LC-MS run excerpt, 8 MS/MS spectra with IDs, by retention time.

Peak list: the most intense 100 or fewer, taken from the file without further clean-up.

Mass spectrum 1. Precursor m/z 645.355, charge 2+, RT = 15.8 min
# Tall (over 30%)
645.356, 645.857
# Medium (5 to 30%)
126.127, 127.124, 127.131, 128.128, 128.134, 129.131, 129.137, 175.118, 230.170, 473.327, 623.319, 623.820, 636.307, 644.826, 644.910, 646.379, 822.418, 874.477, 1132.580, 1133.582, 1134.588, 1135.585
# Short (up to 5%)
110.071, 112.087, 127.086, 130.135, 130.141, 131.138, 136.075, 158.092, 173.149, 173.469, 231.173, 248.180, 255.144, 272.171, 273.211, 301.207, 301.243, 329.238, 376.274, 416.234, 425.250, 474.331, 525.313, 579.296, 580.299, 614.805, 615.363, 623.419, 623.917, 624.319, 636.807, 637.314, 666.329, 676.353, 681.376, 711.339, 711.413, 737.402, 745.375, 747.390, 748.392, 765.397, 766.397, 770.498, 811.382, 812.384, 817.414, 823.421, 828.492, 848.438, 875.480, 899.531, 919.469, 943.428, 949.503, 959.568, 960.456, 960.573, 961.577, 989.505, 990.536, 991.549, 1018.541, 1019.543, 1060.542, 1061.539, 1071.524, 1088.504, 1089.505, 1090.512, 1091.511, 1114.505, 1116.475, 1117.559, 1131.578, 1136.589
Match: [TMT6plex]-ADYSVGPVPR
How sure: 0.99
Matched intensity: 64%; Source protein: Uncharacterized protein (CTHT_0033450, G0S5S5); Position in protein: 328-337; Organism: Chaetomium thermophilum; Residues whose order the peaks leave open: none
Annotation: 112.087 (immonium R-NH3) | 126.127 (reporter) | 127.124 (reporter) | 127.131 (reporter) | 128.128 (reporter) | 128.134 (reporter) | 129.131 (reporter) | 129.137 (reporter) | 130.135 (reporter) | 130.141 (reporter) | 131.138 (reporter) | 136.075 (immonium Y) | 158.092 (y1-NH3) | 175.118 (y1) | 230.170 (intact tag) | 231.173 (intact tag M+1) | 255.144 (y2-NH3) | 272.171 (y2) | 273.211 (a1) | 301.207 (b1) | 416.234 (b2) | 525.313 (y5) | 579.296 (b3) | 580.299 (b3 M+1) | 645.356 (prec 2+) | 645.857 (prec 2+ M+1) | 666.329 (b4) | 711.413 (y7) | 737.402 (a5) | 747.390 (b5-H2O) | 748.392 (b5-H2O M+1) | 765.397 (b5) | 766.397 (b5 M+1) | 822.418 (b6) | 823.421 (b6 M+1) | 874.477 (y8) | 875.480 (y8 M+1) | 919.469 (b7) | 989.505 (y9) | 1018.541 (b8) | 1019.543 (b8 M+1)

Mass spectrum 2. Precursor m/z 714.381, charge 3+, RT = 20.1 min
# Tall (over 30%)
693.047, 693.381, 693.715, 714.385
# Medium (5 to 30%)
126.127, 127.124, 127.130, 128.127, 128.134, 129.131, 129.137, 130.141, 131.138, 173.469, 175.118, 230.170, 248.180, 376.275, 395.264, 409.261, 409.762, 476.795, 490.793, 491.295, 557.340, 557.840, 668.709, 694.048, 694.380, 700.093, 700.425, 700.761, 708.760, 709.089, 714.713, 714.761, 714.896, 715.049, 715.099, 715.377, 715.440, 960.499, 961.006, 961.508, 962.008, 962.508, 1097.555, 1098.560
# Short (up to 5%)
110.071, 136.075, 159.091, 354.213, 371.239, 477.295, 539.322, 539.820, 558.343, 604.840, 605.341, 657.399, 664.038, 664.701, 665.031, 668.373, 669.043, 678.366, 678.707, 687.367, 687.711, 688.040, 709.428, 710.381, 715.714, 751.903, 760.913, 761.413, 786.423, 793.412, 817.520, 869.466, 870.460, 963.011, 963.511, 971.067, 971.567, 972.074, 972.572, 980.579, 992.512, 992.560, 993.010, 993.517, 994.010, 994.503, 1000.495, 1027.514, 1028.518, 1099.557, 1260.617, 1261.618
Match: [TMT6plex]-K[TMT6plex]TEYPMM[Oxidation]QTWPVR
How sure: 0.85
Matched intensity: 50%; Source protein: V-type proton ATPase catalytic subunit A (CTHT_0027860, G0S792); Position in protein: 398-410; Organism: Chaetomium thermophilum; Residues whose order the peaks leave open: K1-E3, Q8-W10, P11-V12
Annotation: 126.127 (reporter) | 127.124 (reporter) | 127.130 (reporter) | 128.127 (reporter) | 128.134 (reporter) | 129.131 (reporter) | 129.137 (reporter) | 130.141 (reporter) | 131.138 (reporter) | 136.075 (immonium Y) | 159.091 (immonium W) | 175.118 (y1) | 230.170 (intact tag) | 354.213 (y3-NH3) | 371.239 (y3) | 409.261 (b3 2+) | 409.762 (b3 2+ M+1) | 490.793 (b4 2+) | 491.295 (b4 2+ M+1) | 539.322 (b5 2+) | 539.820 (b5 2+ M+1) | 604.840 (b6 2+) | 605.341 (b6 2+ M+1) | 693.047 (prec-CH4SO 3+) | 693.381 (prec-CH4SO 3+ M+1) | 693.715 (prec-CH4SO 3+ M+2) | 694.048 (prec-CH4SO 3+ M+3) | 786.423 (y6) | 817.520 (b3) | 869.466 (y7-CH4SO) | 980.579 (b4) | 1000.495 (y8-CH4SO) | 1097.555 (y9-CH4SO) | 1098.560 (y9-CH4SO M+1) | 1099.557 (y9-CH4SO M+2) | 1260.617 (y10-CH4SO) | 1261.618 (y10-CH4SO M+1)

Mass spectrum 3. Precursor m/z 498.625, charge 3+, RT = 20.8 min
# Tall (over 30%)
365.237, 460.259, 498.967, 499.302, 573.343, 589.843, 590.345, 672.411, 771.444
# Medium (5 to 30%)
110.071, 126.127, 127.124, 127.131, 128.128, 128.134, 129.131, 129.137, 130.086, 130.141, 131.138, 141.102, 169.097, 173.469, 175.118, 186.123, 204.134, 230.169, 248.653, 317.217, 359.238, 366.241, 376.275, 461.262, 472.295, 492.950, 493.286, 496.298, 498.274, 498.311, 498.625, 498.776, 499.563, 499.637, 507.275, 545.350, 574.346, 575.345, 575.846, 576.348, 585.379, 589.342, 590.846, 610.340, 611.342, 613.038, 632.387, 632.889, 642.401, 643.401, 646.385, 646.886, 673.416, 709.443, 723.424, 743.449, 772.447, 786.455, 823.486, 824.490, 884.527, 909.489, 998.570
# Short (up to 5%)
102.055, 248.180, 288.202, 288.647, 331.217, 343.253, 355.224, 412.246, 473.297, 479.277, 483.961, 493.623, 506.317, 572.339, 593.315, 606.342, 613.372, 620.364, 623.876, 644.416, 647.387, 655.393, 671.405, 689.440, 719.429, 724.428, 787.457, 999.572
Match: [TMT6plex]-LEIGEINHAIR
How sure: 0.99
Matched intensity: 31%; Source protein: Nonribosomal peptide synthase-like protein (CTHT_0021160, G0S8B6); Position in protein: 2655-2665; Organism: Chaetomium thermophilum; Residues whose order the peaks leave open: none
Annotation: 102.055 (immonium E) | 110.071 (immonium H) | 126.127 (reporter) | 127.124 (reporter) | 127.131 (reporter) | 128.128 (reporter) | 128.134 (reporter) | 129.131 (reporter) | 129.137 (reporter) | 130.141 (reporter) | 131.138 (reporter) | 175.118 (y1) | 230.169 (intact tag) | 248.653 (y4 2+) | 288.202 (y2) | 343.253 (b1) | 359.238 (y3) | 472.295 (b2) | 473.297 (b2 M+1) | 492.950 (prec-NH3 3+) | 493.286 (prec-NH3 3+ M+1) | 493.623 (prec-NH3 3+ M+2) | 496.298 (y4) | 498.625 (prec 3+) | 585.379 (b3) | 593.315 (y5-NH3) | 610.340 (y5) | 611.342 (y5 M+1) | 642.401 (b4) | 643.401 (b4 M+1) | 723.424 (y6) | 724.428 (y6 M+1) | 743.449 (a5) | 771.444 (b5) | 772.447 (b5 M+1) | 884.527 (b6) | 909.489 (y8) | 998.570 (b7) | 999.572 (b7 M+1)

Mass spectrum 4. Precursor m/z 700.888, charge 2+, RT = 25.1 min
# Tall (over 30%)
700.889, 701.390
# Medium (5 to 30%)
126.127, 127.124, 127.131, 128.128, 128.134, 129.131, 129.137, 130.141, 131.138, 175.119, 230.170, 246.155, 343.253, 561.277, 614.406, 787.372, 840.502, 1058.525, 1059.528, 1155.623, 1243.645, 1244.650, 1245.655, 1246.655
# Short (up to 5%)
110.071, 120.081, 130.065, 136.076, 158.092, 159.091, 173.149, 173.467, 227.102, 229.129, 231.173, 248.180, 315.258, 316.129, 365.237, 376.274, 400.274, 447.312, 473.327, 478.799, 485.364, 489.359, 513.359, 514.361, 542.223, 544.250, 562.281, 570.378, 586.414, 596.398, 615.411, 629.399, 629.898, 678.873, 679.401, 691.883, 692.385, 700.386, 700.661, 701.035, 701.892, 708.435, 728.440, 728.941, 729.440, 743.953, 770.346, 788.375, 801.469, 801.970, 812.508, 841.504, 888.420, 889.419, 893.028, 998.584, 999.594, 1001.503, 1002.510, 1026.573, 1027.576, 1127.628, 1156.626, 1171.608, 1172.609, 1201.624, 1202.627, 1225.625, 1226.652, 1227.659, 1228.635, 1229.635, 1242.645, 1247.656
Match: [TMT6plex]-LGLTPEWEAR
How sure: 0.99
Matched intensity: 77%; Source protein: Pro-apoptotic serine protease NMA111 (CTHT_0039280, G0S3Y1); Position in protein: 308-317; Organism: Chaetomium thermophilum; Residues whose order the peaks leave open: P5-E6
Annotation: 126.127 (reporter) | 127.124 (reporter) | 127.131 (reporter) | 128.128 (reporter) | 128.134 (reporter) | 129.131 (reporter) | 129.137 (reporter) | 130.141 (reporter) | 131.138 (reporter) | 158.092 (y1-NH3) | 159.091 (immonium W) | 175.119 (y1) | 227.102 (int. PE) | 229.129 (y2-NH3) | 230.170 (intact tag) | 231.173 (intact tag M+1) | 246.155 (y2) | 315.258 (a1) | 316.129 (int. EW) | 343.253 (b1) | 400.274 (b2) | 485.364 (a3) | 513.359 (b3) | 514.361 (b3 M+1) | 542.223 (int. PEWE) | 544.250 (y4-NH3) | 561.277 (y4) | 562.281 (y4 M+1) | 586.414 (a4) | 596.398 (b4-H2O) | 614.406 (b4) | 615.411 (b4 M+1) | 691.883 (prec-H2O 2+) | 700.889 (prec 2+) | 701.390 (prec 2+ M+1) | 701.892 (prec 2+ M+2) | 770.346 (y6-NH3) | 787.372 (y6) | 788.375 (y6 M+1) | 812.508 (a6) | 840.502 (b6) | 841.504 (b6 M+1) | 888.420 (y7) | 889.419 (y7 M+1) | 998.584 (a7) | 999.594 (a7 M+1) | 1001.503 (y8) | 1002.510 (y8 M+1) | 1026.573 (b7) | 1027.576 (b7 M+1) | 1058.525 (y9) | 1059.528 (y9 M+1) | 1127.628 (a8) | 1155.623 (b8) | 1156.626 (b8 M+1) | 1226.652 (b9) | 1227.659 (b9 M+1)

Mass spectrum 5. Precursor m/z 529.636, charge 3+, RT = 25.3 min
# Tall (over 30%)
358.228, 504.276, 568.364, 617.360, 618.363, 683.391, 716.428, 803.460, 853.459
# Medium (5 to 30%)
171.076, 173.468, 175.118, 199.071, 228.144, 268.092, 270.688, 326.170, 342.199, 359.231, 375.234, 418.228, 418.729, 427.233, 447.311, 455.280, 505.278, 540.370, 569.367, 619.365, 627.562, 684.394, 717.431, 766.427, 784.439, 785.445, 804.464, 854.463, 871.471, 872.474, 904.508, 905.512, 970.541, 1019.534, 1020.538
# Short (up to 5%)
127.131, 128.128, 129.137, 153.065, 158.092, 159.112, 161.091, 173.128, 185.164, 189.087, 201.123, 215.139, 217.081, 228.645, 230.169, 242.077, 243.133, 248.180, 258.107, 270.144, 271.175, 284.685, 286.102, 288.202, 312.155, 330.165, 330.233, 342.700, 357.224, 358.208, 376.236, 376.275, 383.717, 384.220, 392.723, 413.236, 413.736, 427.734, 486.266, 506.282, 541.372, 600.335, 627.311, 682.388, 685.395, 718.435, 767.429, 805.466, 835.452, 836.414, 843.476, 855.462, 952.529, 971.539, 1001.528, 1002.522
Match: [TMT6plex]-GAPIDTSVIESIR
How sure: 0.99
Matched intensity: 84%; Source protein: Putative oxysterol binding protein (CTHT_0051110, G0SDA8); Position in protein: 1104-1116; Organism: Chaetomium thermophilum; Residues whose order the peaks leave open: G1-A2
Annotation: 127.131 (reporter) | 128.128 (reporter) | 129.137 (reporter) | 158.092 (y1-NH3) | 161.091 (int. TS-CO) | 171.076 (int. TS-H2O) | 173.128 (int. SI-CO) | 175.118 (y1) | 189.087 (int. TS) | 199.071 (int. DT-H2O) | 201.123 (int. SI) | 215.139 (int. IE-CO) | 217.081 (int. DT) | 230.169 (intact tag) | 243.133 (int. IE) | 271.175 (y2-NH3) | 288.202 (y2) | 312.155 (int. IDT-H2O) | 326.170 (int. PID) | 330.165 (int. IDT) | 330.233 (a2) | 342.199 (int. VIE) | 357.224 (y3-H2O) | 358.208 (y3-NH3) | 358.228 (b2) | 359.231 (b2 M+1) | 375.234 (y3) | 376.236 (y3 M+1) | 455.280 (b3) | 486.266 (y4-H2O) | 504.276 (y4) | 505.278 (y4 M+1) | 506.282 (y4 M+2) | 540.370 (a4) | 541.372 (a4 M+1) | 568.364 (b4) | 569.367 (b4 M+1) | 600.335 (y5-NH3) | 617.360 (y5) | 618.363 (y5 M+1) | 619.365 (y5 M+2) | 683.391 (b5) | 684.394 (b5 M+1) | 685.395 (b5 M+2) | 716.428 (y6) | 717.431 (y6 M+1) | 718.435 (y6 M+2) | 766.427 (b6-H2O) | 767.429 (b6-H2O M+1) | 784.439 (b6) | 785.445 (b6 M+1) | 803.460 (y7) | 804.464 (y7 M+1) | 805.466 (y7 M+2) | 843.476 (a7) | 853.459 (b7-H2O) | 854.463 (b7-H2O M+1) | 855.462 (b7-H2O M+2) | 871.471 (b7) | 872.474 (b7 M+1) | 904.508 (y8) | 905.512 (y8 M+1) | 952.529 (b8-H2O) | 970.541 (b8) | 971.539 (b8 M+1) | 1001.528 (y9-H2O) | 1002.522 (y9-H2O M+1) | 1019.534 (y9) | 1020.538 (y9 M+1)

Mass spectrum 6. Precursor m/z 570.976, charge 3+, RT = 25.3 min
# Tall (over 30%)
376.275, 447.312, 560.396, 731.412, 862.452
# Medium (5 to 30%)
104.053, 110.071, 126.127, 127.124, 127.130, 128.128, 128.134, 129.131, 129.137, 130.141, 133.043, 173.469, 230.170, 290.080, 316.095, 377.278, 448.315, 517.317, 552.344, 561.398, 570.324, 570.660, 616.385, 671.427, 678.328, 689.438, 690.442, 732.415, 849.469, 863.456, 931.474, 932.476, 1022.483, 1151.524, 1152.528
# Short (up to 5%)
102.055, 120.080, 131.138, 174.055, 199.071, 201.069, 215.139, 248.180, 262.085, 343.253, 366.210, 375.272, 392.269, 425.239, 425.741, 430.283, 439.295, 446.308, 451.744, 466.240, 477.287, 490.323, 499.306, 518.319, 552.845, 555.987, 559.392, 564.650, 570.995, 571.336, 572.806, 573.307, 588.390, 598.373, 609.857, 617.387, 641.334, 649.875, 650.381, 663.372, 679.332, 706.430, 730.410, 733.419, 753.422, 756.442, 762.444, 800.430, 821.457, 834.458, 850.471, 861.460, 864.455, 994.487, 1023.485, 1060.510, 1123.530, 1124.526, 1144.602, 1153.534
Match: [TMT6plex]-LSSVDMC[Carbamidomethyl]ELAK[TMT6plex]
How sure: 0.99
Matched intensity: 78%; Source protein: AMP deaminase (CTHT_0003200, G0RZJ7); Position in protein: 891-901; Organism: Chaetomium thermophilum; Residues whose order the peaks leave open: none
Annotation: 102.055 (immonium E) | 104.053 (immonium M) | 126.127 (reporter) | 127.124 (reporter) | 127.130 (reporter) | 128.128 (reporter) | 128.134 (reporter) | 129.131 (reporter) | 129.137 (reporter) | 130.141 (reporter) | 131.138 (reporter) | 133.043 (immonium C(cam)) | 230.170 (intact tag) | 262.085 (int. C[Carbamidomethyl]E-CO) | 290.080 (int. C[Carbamidomethyl]E) | 343.253 (b1) | 376.275 (y1) | 377.278 (y1 M+1) | 425.239 (y5 2+) | 425.741 (y5 2+ M+1) | 430.283 (b2) | 447.312 (y2) | 448.315 (y2 M+1) | 499.306 (b3-H2O) | 517.317 (b3) | 518.319 (b3 M+1) | 560.396 (y3) | 561.398 (y3 M+1) | 588.390 (a4) | 598.373 (b4-H2O) | 616.385 (b4) | 617.387 (b4 M+1) | 671.427 (y4-H2O) | 689.438 (y4) | 690.442 (y4 M+1) | 731.412 (b5) | 732.415 (b5 M+1) | 733.419 (b5 M+2) | 834.458 (a6) | 849.469 (y5) | 850.471 (y5 M+1) | 862.452 (b6) | 863.456 (b6 M+1) | 864.455 (b6 M+2) | 994.487 (a7) | 1022.483 (b7) | 1023.485 (b7 M+1) | 1123.530 (a8) | 1124.526 (a8 M+1) | 1151.524 (b8) | 1152.528 (b8 M+1) | 1153.534 (b8 M+2)

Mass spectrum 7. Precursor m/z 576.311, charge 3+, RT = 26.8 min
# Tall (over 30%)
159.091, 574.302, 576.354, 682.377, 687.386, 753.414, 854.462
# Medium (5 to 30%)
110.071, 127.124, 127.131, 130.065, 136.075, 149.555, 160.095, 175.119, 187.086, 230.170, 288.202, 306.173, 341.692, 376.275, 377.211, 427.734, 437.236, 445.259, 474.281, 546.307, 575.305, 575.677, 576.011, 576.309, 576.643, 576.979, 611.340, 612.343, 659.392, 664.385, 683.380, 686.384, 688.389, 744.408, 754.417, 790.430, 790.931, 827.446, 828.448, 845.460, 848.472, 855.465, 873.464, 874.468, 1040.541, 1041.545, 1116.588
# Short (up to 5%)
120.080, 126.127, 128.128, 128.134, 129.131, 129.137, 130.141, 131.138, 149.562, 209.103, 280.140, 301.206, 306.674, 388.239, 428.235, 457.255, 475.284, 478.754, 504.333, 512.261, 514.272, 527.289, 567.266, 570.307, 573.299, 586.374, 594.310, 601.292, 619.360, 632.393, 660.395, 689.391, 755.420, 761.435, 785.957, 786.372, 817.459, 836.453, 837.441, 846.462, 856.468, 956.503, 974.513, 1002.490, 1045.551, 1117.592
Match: [TMT6plex]-ASGELWTAAHWIR
How sure: 0.99
Matched intensity: 75%; Source protein: Glutamate--cysteine ligase (CTHT_0052390, G0SDN3); Position in protein: 656-668; Organism: Chaetomium thermophilum; Residues whose order the peaks leave open: none
Annotation: 110.071 (immonium H) | 126.127 (reporter) | 127.124 (reporter) | 127.131 (reporter) | 128.128 (reporter) | 128.134 (reporter) | 129.131 (reporter) | 129.137 (reporter) | 130.141 (reporter) | 131.138 (reporter) | 159.091 (immonium W) | 160.095 (immonium W M+1) | 175.119 (y1) | 209.103 (int. AH) | 230.170 (intact tag) | 280.140 (int. AAH) | 288.202 (y2) | 301.206 (b1) | 306.173 (y4 2+) | 306.674 (y4 2+ M+1) | 341.692 (y5 2+) | 377.211 (y6 2+) | 388.239 (b2) | 427.734 (y7 2+) | 428.235 (y7 2+ M+1) | 445.259 (b3) | 457.255 (y3-NH3) | 474.281 (y3) | 475.284 (y3 M+1) | 512.261 (y8-NH3 2+) | 546.307 (a4) | 570.307 (prec-H2O 3+) | 574.302 (b4) | 575.305 (b4 M+1) | 576.309 (prec 3+) | 576.643 (prec 3+ M+1) | 576.979 (prec 3+ M+2) | 594.310 (y4-NH3) | 611.340 (y4) | 612.343 (y4 M+1) | 659.392 (a5) | 660.395 (a5 M+1) | 682.377 (y5) | 683.380 (y5 M+1) | 687.386 (b5) | 688.389 (b5 M+1) | 689.391 (b5 M+2) | 753.414 (y6) | 754.417 (y6 M+1) | 755.420 (y6 M+2) | 836.453 (y7-H2O) | 837.441 (y7-NH3) | 854.462 (y7) | 855.465 (y7 M+1) | 856.468 (y7 M+2) | 873.464 (b6) | 874.468 (b6 M+1) | 956.503 (b7-H2O) | 974.513 (b7) | 1040.541 (y8) | 1041.545 (y8 M+1) | 1045.551 (b8) | 1116.588 (b9) | 1117.592 (b9 M+1)

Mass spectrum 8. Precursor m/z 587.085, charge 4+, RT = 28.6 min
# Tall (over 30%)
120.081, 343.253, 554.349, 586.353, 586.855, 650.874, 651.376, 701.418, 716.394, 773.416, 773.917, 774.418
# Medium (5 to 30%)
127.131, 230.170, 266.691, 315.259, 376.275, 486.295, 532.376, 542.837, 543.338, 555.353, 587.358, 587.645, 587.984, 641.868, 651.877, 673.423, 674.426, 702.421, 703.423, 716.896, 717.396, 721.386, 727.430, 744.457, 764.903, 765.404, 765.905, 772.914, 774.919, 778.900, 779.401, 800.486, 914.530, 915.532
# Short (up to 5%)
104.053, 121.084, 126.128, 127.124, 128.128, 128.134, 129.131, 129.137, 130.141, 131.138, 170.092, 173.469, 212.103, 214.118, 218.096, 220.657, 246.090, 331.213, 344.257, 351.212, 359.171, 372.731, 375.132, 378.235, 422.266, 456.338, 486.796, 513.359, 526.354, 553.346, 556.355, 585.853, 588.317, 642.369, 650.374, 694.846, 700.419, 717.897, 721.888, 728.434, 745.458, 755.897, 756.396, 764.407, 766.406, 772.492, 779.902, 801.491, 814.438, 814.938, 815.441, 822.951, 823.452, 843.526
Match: [TMT6plex]-IPNFVNMESLQVPDRK[TMT6plex]
How sure: 0.90
Matched intensity: 83%; Source protein: Saccharopine dehydrogenase [NAD(+), L-lysine-forming] (CTHT_0060440, G0SF14); Position in protein: 273-288; Organism: Chaetomium thermophilum; Residues whose order the peaks leave open: P2-N3, E8-S9, P13-D14
Annotation: 104.053 (immonium M) | 120.081 (immonium F) | 121.084 (immonium F M+1) | 126.128 (reporter) | 127.124 (reporter) | 127.131 (reporter) | 128.128 (reporter) | 128.134 (reporter) | 129.131 (reporter) | 129.137 (reporter) | 130.141 (reporter) | 131.138 (reporter) | 212.103 (int. PN) | 214.118 (int. VN) | 218.096 (int. NM-CO) | 230.170 (intact tag) | 246.090 (int. NM) | 266.691 (y2 2+) | 315.259 (a1) | 343.253 (b1) | 344.257 (b1 M+1) | 359.171 (int. PNF) | 372.731 (y4 2+) | 375.132 (int. NME) | 376.275 (y1) | 422.266 (y5 2+) | 486.295 (y6 2+) | 486.796 (y6 2+ M+1) | 526.354 (a3) | 532.376 (y2) | 542.837 (y7 2+) | 543.338 (y7 2+ M+1) | 554.349 (b3) | 555.353 (b3 M+1) | 556.355 (b3 M+2) | 641.868 (y9-H2O 2+) | 642.369 (y9-H2O 2+ M+1) | 650.874 (y9 2+) | 651.376 (y9 2+ M+1) | 651.877 (y9 2+ M+2) | 673.423 (a4) | 674.426 (a4 M+1) | 701.418 (b4) | 702.421 (b4 M+1) | 703.423 (b4 M+2) | 716.394 (y10 2+) | 716.896 (y10 2+ M+1) | 717.396 (y10 2+ M+2) | 717.897 (y10 2+ M+3) | 727.430 (y4-NH3) | 728.434 (y4-NH3 M+1) | 744.457 (y4) | 745.458 (y4 M+1) | 764.407 (y11-H2O 2+) | 764.903 (y11-NH3 2+) | 765.404 (y11-NH3 2+ M+1) | 765.905 (y11-NH3 2+ M+2) | 766.406 (y11-NH3 2+ M+3) | 772.492 (a5) | 773.416 (y11 2+) | 773.917 (y11 2+ M+1) | 774.418 (y11 2+ M+2) | 774.919 (y11 2+ M+3) | 800.486 (b5) | 801.491 (b5 M+1) | 814.438 (y12-NH3 2+) | 814.938 (y12-NH3 2+ M+1) | 815.441 (y12-NH3 2+ M+2) | 822.951 (y12 2+) | 823.452 (y12 2+ M+1) | 843.526 (y5) | 914.530 (b6) | 915.532 (b6 M+1)

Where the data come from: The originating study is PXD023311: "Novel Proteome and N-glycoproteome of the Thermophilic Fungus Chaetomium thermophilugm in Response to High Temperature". Organism of origin: Thermochaetoides thermophila. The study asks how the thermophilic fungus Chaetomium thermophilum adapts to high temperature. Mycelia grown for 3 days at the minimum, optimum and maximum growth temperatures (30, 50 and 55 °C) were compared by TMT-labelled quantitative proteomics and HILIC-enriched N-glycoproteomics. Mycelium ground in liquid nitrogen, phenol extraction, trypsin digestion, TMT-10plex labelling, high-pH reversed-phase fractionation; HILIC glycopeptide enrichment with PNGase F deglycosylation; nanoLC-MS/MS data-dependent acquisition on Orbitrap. Experimental condition: strain: CGMCC 3.17990; material: mycelium; medium: CCM medium; time: 3 days growth; temperature: 30, 50 and 55 °C mixed in one TMT set; fraction: 2. Protein cleavage by trypsin. Note that the data were acquired on Q Exactive Plus with HCD fragmentation.